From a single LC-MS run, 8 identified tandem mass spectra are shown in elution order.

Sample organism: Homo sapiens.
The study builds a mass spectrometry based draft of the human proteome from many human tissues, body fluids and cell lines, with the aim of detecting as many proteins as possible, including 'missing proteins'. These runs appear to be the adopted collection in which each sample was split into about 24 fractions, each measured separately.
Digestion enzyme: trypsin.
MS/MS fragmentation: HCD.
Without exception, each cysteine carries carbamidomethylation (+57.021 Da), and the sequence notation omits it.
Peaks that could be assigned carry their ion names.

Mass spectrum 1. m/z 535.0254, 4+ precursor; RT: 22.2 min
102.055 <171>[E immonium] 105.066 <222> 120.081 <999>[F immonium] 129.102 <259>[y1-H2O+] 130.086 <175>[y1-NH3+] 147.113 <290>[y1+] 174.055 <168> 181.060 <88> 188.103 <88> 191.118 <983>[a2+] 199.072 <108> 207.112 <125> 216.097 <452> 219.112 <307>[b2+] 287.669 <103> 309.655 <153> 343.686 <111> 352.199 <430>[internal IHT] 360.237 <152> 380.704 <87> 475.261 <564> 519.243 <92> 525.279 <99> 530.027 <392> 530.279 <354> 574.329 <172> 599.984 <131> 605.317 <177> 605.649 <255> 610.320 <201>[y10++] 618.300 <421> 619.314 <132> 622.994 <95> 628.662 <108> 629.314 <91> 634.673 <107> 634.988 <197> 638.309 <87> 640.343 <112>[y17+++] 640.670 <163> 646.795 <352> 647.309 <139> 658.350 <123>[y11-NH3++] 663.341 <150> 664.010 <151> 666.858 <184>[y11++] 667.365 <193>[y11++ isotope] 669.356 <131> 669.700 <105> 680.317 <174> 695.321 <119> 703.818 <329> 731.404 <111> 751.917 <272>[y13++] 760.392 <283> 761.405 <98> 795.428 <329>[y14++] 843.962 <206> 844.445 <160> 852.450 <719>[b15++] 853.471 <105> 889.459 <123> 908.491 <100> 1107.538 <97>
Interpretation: AFSQNSGLINHQRIHTGEK
Match probability: 90%
Alternatives: nothing close
Error: -4.7 ppm
Bond coverage: 7 of 18
Stretches of unproven order: A1-F2, S3-N5, G7-L8, N10-H15, T16-E18

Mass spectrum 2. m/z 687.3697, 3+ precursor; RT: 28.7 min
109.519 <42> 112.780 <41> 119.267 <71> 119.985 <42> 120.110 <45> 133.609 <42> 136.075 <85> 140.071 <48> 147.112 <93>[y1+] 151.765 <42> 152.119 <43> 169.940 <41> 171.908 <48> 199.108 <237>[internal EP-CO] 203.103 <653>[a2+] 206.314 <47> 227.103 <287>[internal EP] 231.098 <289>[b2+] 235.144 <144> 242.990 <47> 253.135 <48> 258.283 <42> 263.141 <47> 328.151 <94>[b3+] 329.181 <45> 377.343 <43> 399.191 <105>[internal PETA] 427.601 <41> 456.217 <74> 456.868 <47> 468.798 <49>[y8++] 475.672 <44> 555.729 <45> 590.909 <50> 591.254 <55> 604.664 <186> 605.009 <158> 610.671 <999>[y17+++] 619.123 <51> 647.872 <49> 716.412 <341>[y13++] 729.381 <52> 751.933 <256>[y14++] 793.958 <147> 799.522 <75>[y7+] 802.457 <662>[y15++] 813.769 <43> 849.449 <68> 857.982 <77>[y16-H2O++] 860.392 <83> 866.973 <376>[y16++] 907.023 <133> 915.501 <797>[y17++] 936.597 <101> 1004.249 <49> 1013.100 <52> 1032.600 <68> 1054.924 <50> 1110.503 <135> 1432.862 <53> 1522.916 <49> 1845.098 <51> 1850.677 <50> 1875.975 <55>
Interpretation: TEPETAGPNQVHNVRGLLK
Match probability: 90%
Alternatives: nothing close
Error: +3.0 ppm
Bond coverage: 8 of 18
Stretches of unproven order: T1-E2, G7-V11, N13-L18

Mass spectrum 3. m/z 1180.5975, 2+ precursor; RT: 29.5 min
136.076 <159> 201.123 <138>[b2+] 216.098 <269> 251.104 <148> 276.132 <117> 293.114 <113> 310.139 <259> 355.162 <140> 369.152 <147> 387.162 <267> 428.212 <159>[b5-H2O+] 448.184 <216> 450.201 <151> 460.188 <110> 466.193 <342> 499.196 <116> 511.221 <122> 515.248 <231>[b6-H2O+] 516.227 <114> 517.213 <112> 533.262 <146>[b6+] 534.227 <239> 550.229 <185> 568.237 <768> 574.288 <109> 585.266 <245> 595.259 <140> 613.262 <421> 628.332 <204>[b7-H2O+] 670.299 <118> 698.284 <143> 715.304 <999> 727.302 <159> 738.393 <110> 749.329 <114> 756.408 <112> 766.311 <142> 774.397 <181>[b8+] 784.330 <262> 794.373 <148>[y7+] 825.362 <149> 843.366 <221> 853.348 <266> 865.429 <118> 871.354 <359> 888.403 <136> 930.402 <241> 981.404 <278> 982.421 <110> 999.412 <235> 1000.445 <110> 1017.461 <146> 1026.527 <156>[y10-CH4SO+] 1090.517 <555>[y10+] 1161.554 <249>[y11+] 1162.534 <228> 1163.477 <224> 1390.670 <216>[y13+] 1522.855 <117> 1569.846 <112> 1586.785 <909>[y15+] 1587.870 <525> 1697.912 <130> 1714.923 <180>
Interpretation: TVTSGSIQPVTQAPQAGQM[Oxidation]VDTK
Match probability: 90%
Alternatives: nothing close
Error: +4.9 ppm
Bond coverage: 7 of 22
Stretches of unproven order: T1-V2, T3-S6, I7-Q8, P9-V10, T11-Q12, P14-A16, G17-K23

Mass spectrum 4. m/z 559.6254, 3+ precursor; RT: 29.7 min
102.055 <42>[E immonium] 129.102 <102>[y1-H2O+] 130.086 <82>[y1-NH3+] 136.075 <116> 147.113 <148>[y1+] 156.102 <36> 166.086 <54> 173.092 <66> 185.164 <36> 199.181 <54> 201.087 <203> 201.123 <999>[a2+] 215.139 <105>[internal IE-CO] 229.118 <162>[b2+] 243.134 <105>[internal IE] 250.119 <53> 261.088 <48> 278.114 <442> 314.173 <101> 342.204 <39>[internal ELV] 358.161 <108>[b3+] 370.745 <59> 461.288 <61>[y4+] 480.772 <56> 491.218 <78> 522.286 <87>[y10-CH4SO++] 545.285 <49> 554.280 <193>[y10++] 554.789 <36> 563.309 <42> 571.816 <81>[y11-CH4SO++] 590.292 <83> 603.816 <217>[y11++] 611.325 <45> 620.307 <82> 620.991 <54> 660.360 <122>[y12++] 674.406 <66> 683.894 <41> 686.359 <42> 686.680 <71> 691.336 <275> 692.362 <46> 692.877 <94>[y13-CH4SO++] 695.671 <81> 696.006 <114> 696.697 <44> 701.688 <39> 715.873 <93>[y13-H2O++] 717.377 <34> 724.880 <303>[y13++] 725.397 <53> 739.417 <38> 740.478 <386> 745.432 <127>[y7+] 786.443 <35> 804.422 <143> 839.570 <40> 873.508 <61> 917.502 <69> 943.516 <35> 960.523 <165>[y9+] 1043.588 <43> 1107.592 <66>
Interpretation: DIELVM[Oxidation]SQANVSRAK
Match probability: 99%
Alternatives: nothing close
Error: -1.2 ppm
Bond coverage: 8 of 14
Stretches of unproven order: D1-I2, S7-Q8, A9-V11, S12-A14

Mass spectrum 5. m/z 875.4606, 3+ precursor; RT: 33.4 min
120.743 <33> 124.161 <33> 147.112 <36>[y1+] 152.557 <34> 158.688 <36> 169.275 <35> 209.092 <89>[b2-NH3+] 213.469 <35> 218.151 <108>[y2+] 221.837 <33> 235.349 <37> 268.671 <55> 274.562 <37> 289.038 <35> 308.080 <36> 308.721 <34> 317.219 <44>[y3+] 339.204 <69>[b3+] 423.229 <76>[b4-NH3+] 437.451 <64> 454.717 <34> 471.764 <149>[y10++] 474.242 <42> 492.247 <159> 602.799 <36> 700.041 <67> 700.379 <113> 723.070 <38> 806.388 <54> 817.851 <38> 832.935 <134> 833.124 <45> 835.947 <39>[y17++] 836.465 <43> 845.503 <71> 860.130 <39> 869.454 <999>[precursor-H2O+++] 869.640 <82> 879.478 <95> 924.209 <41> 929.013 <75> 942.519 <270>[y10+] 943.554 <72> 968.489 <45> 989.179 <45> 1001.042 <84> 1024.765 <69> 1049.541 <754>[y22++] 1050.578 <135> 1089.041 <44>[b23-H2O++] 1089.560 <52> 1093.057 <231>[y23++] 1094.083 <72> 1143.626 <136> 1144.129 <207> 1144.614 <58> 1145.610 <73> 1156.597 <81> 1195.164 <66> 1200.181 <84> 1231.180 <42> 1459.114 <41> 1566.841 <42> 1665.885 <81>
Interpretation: QPLTSPGSVSPSRDSSVPGSPSSIVAK
Match probability: 90%
Alternatives: nothing close
Error: +5.6 ppm
Bond coverage: 8 of 26
Stretches of unproven order: Q1-L3, P6-S10, P11-V17, P18-I24

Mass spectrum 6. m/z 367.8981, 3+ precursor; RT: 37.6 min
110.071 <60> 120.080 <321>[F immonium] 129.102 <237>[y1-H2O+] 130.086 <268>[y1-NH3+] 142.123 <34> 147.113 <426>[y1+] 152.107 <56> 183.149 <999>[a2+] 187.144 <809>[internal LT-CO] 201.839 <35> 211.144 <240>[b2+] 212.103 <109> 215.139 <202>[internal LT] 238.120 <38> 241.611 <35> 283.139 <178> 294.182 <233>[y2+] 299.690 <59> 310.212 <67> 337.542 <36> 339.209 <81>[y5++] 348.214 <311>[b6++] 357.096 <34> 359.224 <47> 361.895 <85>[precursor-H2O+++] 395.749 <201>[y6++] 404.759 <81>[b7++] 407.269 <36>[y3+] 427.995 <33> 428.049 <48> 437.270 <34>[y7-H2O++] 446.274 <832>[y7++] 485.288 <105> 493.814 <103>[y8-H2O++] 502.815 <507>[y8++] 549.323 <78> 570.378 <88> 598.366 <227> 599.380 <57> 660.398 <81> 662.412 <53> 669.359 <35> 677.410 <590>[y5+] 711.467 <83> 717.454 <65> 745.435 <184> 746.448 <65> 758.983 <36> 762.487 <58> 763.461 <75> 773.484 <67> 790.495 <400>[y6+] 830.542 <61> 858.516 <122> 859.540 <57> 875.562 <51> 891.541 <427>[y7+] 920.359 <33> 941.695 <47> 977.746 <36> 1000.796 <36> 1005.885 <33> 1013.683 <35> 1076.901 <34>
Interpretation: PLTINRIFK
Match probability: 99%
Alternatives: nothing close
Error: +1.7 ppm
Bond coverage: 7 of 8
Stretches of unproven order: N5-R6

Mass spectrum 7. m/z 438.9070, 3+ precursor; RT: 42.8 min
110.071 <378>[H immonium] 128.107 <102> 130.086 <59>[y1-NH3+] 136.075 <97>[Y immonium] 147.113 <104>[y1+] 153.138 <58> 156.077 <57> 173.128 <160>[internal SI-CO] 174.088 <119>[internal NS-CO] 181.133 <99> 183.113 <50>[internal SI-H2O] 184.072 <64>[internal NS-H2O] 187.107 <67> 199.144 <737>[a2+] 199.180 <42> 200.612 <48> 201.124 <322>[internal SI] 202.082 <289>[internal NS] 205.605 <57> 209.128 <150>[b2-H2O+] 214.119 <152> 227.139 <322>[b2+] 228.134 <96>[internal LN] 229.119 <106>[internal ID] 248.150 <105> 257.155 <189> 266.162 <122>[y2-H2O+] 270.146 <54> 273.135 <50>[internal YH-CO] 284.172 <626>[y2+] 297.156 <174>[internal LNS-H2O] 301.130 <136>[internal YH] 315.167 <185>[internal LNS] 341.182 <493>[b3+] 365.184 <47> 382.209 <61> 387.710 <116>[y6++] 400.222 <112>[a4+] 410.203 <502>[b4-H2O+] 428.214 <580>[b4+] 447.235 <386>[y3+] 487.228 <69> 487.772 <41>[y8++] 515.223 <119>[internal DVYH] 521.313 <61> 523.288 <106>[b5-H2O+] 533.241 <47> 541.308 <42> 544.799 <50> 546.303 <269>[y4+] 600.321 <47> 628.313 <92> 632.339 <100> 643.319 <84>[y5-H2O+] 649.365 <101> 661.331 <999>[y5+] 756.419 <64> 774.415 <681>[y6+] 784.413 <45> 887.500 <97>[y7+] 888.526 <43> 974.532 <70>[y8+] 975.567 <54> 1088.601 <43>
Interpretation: [Acetyl]-ALNSIIDVYHK
Match probability: 99%
Alternatives: nothing close
Error: +0.9 ppm
Bond coverage: 9 of 10
Stretches of unproven order: A1-L2

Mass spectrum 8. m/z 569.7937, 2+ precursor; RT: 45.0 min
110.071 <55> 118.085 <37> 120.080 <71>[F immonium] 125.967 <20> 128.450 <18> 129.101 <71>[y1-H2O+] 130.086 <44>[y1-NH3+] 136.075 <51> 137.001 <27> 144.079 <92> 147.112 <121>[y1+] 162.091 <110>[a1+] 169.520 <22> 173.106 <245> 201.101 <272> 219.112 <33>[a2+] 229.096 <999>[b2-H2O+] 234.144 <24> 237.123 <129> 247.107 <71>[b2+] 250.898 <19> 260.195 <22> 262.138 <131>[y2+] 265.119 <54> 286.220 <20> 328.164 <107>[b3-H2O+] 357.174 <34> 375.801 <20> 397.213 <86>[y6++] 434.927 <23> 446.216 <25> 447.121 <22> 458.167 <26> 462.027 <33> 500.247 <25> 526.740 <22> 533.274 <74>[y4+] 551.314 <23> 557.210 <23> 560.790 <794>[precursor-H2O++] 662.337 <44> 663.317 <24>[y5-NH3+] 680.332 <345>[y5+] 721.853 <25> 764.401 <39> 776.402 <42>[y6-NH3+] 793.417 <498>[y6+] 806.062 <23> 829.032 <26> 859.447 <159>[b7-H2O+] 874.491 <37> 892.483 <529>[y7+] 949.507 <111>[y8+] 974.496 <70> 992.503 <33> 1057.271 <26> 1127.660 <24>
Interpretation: [Acetyl]-FGVLFRDDK
Match probability: 90%
Alternatives: nothing close
Error: -7.9 ppm
Bond coverage: 7 of 8
Stretches of unproven order: R6-D7